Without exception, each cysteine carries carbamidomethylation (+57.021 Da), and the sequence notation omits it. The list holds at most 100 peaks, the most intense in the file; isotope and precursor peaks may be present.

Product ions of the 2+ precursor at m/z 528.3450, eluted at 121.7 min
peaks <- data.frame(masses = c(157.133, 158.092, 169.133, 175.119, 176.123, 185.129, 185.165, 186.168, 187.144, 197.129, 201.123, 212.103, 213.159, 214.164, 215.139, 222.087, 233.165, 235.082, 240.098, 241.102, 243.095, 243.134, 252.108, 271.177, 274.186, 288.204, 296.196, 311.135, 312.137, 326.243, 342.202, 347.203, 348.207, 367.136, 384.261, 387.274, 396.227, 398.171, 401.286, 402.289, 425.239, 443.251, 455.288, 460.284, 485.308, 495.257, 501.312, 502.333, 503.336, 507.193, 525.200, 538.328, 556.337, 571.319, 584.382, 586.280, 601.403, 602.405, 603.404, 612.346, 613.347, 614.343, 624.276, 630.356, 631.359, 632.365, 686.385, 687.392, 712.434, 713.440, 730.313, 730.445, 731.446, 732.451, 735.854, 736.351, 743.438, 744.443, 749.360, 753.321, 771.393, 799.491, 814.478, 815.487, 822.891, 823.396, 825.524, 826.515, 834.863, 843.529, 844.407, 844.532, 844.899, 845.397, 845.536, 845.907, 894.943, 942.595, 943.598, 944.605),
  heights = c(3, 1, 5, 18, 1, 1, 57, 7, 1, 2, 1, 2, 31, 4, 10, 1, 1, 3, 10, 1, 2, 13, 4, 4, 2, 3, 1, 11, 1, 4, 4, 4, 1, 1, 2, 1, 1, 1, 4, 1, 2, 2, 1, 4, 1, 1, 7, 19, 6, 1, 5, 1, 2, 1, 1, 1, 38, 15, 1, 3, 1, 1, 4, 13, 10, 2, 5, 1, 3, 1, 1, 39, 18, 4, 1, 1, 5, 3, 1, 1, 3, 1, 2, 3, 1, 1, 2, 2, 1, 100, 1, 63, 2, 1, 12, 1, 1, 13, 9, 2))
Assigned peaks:
- 843.529: y7
- 844.532: y7 iso1
- 185.165: a2
- 730.445: y6
- 601.403: y5
- 213.159: b2
- 502.333: y4
- 731.446: y6 iso1
- 175.119: y1
- 602.405: y5 iso1
- 942.595: y8
- 243.134: int(LE)
- 845.536: y7 iso2
- 215.139: int(TL)
- 943.598: y8 iso1
- 186.168: a2 iso1
- 503.336: y4 iso1
- 342.202: int(VLE)
- 214.164: b2 iso1
- 401.286: y3
- 732.451: y6 iso2
- 326.243: b3
- 271.177: y2-NH3
- 712.434: y6-H2O
- 288.204: y2
- 944.605: y8 iso2
- 197.129: int(TL-H2O)
- 443.251: int(LEVT)
- 384.261: y3-NH3
- 825.524: y7-H2O
- 158.092: y1-NH3
- 713.440: y6-H2O iso1
- 455.288: b4
- 201.123: int(VT)
- 187.144: int(TL-CO)
- 485.308: y4-NH3
- 603.404: y5 iso2
- 584.382: y5-NH3
- 176.123: y1 iso1
- 402.289: y3 iso1
Best candidate: IVLEVTLLR
Confidence in the match: confident, 99%
Could also be: none
Chemical formula: C49H90N12O13
Theoretical neutral mass: 1054.6750 Da
Backbone bonds with an ion: 8 of 8
Protein match: DNA polymerase III subunit gamma/tau (dnaX, A0A1Z3N453)
Protein's organism: Bdellovibrio bacteriovorus

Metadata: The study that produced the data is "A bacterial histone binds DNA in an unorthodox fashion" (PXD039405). Conditions of this sample: organism: Bdellovibrio bacteriovorus; material: cells; extract: whole cell extract; method: Q Exactive, HCD, 120 min gradient. Digestion of the proteins employed trypsin. Fragmentation technique: HCD.